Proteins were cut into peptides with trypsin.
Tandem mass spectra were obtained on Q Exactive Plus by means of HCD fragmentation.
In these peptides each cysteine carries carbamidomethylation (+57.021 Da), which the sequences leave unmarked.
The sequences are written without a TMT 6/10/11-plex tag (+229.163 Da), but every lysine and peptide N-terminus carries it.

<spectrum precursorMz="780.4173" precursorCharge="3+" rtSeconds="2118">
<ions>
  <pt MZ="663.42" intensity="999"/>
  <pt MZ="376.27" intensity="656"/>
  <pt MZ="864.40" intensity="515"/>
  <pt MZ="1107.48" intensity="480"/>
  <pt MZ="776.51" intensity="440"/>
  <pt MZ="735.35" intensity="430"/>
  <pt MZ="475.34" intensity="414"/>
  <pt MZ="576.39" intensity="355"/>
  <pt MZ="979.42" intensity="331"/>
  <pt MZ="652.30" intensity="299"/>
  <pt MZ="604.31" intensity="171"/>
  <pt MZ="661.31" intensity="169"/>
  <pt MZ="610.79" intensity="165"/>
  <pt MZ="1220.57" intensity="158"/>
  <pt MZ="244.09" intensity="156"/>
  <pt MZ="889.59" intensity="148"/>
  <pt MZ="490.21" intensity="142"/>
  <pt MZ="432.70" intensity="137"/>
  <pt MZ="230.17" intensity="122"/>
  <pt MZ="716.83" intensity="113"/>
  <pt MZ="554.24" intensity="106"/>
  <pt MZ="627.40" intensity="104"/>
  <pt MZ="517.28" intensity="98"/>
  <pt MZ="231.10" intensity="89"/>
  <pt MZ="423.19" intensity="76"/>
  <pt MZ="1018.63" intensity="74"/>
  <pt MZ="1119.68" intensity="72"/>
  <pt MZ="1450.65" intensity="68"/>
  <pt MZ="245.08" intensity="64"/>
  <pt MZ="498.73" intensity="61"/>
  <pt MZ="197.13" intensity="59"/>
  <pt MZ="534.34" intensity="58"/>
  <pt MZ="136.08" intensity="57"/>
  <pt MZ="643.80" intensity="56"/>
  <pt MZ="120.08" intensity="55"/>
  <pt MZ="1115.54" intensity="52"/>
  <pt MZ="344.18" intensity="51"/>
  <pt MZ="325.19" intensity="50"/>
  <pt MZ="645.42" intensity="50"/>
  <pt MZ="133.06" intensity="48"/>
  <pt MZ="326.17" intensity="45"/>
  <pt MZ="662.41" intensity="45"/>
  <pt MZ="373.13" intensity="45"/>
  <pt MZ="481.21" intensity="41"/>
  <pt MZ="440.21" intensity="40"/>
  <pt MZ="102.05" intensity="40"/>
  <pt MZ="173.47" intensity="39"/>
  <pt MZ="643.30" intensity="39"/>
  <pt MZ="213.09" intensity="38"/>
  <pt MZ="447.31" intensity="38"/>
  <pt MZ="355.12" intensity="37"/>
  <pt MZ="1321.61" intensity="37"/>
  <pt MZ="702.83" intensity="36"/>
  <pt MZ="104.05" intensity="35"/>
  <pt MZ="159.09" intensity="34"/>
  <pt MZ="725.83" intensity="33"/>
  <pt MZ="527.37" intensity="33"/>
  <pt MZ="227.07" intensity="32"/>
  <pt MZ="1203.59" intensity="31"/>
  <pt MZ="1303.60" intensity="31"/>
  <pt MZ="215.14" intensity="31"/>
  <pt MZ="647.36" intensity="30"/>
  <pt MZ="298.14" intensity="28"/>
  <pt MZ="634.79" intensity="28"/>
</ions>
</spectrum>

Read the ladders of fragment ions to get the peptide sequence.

Precursor: m/z 780.4173; charge: 3+; neutral mass: 2338.230 Da.

The y ions, taken from the C-terminus, build up from water plus a proton (19.018):
y1 376.27: +357.25 = K(+229.16)
y2 475.34: +99.07 = V
y3 576.39: +101.05 = T
y4 663.42: +87.03 = S
y5 776.51: +113.09 = L/I
y6 889.59: +113.08 = L/I
y7 1018.63: +129.04 = E
y8 1119.68: +101.05 = T
Intact peptide (MH+) less the final y ion: 1219.56 = unidentified residues

Beginning at a proton (1.007), read the b ions from the N-terminus:
b ion 517.28: +516.27 = a gap (could be T + W, after taking off the terminal +229.16, in either order)
b ion 604.31: +87.03 = S
b ion 735.35: +131.04 = M
b ion 864.40: +129.05 = E
b ion 979.42: +115.02 = D
b ion 1107.48: +128.06 = Q
b ion 1220.57: +113.09 = L/I
b ion 1321.61: +101.04 = T
b ion 1450.65: +129.04 = E

Partial sequence: {516.27}SMEDQLTELLSTVK. L stands for leucine or isoleucine, which have the same mass.

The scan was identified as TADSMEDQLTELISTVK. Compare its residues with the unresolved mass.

Gap 516.27 -> (tmt)-TAD (516.275)
Its calculated mass is 2338.234 Da, and the precursor gives 2338.230.

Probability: 99%
What each peak is: 102.05 is immonium E | 104.05 is immonium M | 197.13 is int. LT-H2O | 213.09 is int. TE-H2O | 215.14 is int. LT | 227.07 is int. ED-H2O | 230.17 is whole tag | 231.10 is int. TE | 244.09 is int. DQ | 245.08 is int. ED | 326.17 is int. LTE-H2O | 344.18 is int. LTE | 355.12 is int. EDQ-H2O | 373.13 is int. EDQ | 376.27 is y1 | 475.34 is y2 | 517.28 is b3 | 576.39 is y3 | 604.31 is b4 | 645.42 is y4-H2O | 663.42 is y4 | 735.35 is b5 | 776.51 is y5 | 864.40 is b6 | 889.59 is y6 | 979.42 is b7 | 1018.63 is y7 | 1107.48 is b8 | 1119.68 is y8 | 1220.57 is b9 | 1303.60 is b10-H2O | 1321.61 is b10 | 1450.65 is b11